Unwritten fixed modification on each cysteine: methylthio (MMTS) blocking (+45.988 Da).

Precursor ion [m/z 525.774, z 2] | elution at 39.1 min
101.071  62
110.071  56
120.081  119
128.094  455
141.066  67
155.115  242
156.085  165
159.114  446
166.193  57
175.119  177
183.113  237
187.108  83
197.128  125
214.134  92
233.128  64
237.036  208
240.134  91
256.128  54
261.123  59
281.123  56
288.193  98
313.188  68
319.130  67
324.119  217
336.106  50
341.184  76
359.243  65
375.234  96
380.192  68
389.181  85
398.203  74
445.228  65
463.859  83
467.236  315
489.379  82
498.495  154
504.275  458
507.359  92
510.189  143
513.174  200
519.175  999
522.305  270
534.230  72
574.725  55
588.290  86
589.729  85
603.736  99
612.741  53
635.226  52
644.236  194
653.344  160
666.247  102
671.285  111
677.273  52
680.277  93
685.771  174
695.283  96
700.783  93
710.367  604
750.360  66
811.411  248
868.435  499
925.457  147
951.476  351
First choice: [Delta:H(2)C(2)]-VGGTGMFTVR
Probability: 0.85
Close rivals: something unlisted - 0.15
Matched intensity: 31%
Backbone bonds with an ion: 8 of 9
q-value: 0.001
Protein: Uromodulin (UMOD, P07911)
Position in protein: 450-459
Protein's organism: Homo sapiens
Neutral mass: 1049.533 Da
Residues whose order the peaks leave open: T8-V9
Peak assignments: y6 710.37; y8 868.44; y4 522.31; y7 811.41; a2 155.12; b2 183.11; y1 175.12; y5 653.34; y9 925.46; immonium F 120.08; y3 375.23; b3 240.13; b4 341.18; b5 398.20; b5-H2O 380.19; a4 313.19

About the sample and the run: organism=Homo sapiens. Sample details: material: amniotic fluid. Digest: trypsin. The mass spectrometer was Orbitrap Exploris 480.